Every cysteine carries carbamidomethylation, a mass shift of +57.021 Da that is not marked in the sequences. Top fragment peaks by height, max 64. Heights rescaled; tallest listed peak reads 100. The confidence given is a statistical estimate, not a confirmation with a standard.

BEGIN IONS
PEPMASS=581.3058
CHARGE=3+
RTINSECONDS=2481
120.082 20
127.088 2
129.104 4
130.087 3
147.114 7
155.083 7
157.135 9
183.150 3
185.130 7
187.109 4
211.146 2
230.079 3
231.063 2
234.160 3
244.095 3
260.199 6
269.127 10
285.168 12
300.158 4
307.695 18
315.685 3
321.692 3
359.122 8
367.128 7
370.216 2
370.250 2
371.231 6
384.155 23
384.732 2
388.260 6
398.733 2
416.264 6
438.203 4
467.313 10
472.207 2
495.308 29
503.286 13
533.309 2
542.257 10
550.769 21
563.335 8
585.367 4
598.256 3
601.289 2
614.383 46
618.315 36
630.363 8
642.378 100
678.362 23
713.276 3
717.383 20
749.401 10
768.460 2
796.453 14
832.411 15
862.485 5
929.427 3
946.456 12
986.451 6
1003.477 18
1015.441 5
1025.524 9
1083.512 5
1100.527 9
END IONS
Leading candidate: AGRPLFPGNDVDDQLK
Reliability: 99%
Alternatives: none found
Monoisotopic mass: 1740.8795 Da | Mass error: +9.2 ppm | Matched intensity: 80% | Cleavages seen: 12 of 15 | Organism: Homo sapiens | Neutral mass: 1740.896 Da
Peak identities: 147.114 = y_1 +K, 260.199 = y_2 +L, 388.260 = y_3 +Q, 503.286 = y_4 +D, 618.315 = y_5 +D, 717.383 = y_6 +V, 832.411 = y_7 +D, 946.456 = y_8 +N, 1003.477 = y_9 +G, 1100.527 = y_10 +P, 550.769 = y_10(2+), 285.168 = b_3 +AGR, 495.308 = b_5 +PL, 642.378 = b_6 +F, 321.692 = b_6(2+), 370.216 = b_7(2+) +P, 796.453 = b_8 +G, 398.733 = b_8(2+), 1025.524 = b_10 +ND, 129.104 = y_1-H2O, 130.087 = y_1-NH3, 370.250 = y_3-H2O, 371.231 = y_3-NH3, 601.289 = y_5-NH3, 929.427 = y_8-NH3, 986.451 = y_9-NH3, 1083.512 = y_10-NH3, 542.257 = y_10-NH3(2+), 467.313 = a_5, 614.383 = a_6, 768.460 = a_8, 127.088 = int. PG-CO, 155.083 = int. PG, 183.150 = int. PL-CO, 211.146 = int. PL, 230.079 = int. ND, 231.063 = int. DD, 244.095 = int. DQ, 269.127 = int. PGN, 359.122 = int. DDQ, 384.155 = int. PGND, 472.207 = int. DDQL, 598.256 = int. PGNDVD, 120.082 = F immonium

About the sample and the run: Source organism: Homo sapiens. Fragmentation by HCD.